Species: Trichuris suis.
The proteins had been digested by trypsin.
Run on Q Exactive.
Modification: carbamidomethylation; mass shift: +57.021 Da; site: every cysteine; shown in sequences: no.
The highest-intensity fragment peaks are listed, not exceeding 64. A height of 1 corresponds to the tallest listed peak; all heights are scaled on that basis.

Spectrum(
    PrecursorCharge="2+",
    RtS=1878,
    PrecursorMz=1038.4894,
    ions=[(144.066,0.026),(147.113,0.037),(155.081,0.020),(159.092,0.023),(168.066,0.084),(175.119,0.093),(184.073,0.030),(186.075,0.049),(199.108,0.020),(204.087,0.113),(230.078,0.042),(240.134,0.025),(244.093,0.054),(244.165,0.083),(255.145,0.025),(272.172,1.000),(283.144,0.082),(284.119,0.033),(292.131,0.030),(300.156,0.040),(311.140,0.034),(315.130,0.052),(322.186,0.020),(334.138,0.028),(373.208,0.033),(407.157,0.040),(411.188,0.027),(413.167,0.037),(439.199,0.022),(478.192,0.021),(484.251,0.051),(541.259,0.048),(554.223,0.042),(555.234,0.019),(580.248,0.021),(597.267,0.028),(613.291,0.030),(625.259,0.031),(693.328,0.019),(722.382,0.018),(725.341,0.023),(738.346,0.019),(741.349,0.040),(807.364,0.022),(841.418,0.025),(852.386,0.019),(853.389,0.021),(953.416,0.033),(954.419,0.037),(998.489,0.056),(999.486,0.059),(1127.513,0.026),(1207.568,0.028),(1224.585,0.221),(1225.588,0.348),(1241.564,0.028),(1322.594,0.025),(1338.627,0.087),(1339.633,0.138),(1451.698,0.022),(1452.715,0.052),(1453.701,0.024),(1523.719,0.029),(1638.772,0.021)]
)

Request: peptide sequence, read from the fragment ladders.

With m/z 1038.4894 and charge 2+, the precursor has a neutral mass of 2074.964 Da.

y ladder, starting at 19.018 for water plus a proton, read from the C-terminus:
y1 175.119: +156.101 = R
y2 272.172: +97.053 = P
y4 484.251: +212.079 = a gap that may be D + P (this step gives no order)
y5 613.291: +129.040 = E
y6 741.349: +128.058 = Q
y? 998.489: +257.140 = a gap that may be E + K, or R + T (this step gives no order)
y? 1127.513: +129.024 = E
y? 1224.585: +97.072 = P
y? 1338.627: +114.042 = N
y? 1451.698: +113.071 = L/I
Subtracting the last y ion from MH+: 624.27 = a gap of unknown composition

b series, N-terminal residue first, counted from a proton (1.007):
b2 311.140: +310.133 = a gap that may be F + Y (this step gives no order)
b3 439.199: +128.059 = Q
b4 554.223: +115.024 = D
b5 625.259: +71.036 = A
b6 738.346: +113.087 = L/I
b7 852.386: +114.040 = N

From these steps alone: <310.133>QDALNPE<257.140>QE<212.079>PR. I and L are not distinguished.

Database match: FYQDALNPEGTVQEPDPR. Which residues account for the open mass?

FY accounts for the 310.133 gap (calc. 310.132).
GTV accounts for the 257.140 gap (calc. 257.138).
PD accounts for the 212.079 gap (calc. 212.080).
Whole peptide: calculated 2074.960 Da, measured 2074.964.

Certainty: 99%
Ions assigned:
175.119 y1
272.172 y2
484.251 y4
613.291 y5
741.349 y6
998.489 y9
1127.513 y10
1224.585 y11
1338.627 y12
1451.698 y13
311.140 b2
439.199 b3
554.223 b4
625.259 b5
738.346 b6
852.386 b7
255.145 y2-NH3
1207.568 y11-NH3
283.144 a2
597.267 a5
244.093 int. QD
292.131 int. YQ
300.156 int. DAL
315.130 int. QDA
407.157 int. YQD
478.192 int. YQDA
853.389 b7 M+1
999.486 y9 M+1
1339.633 y12 M+1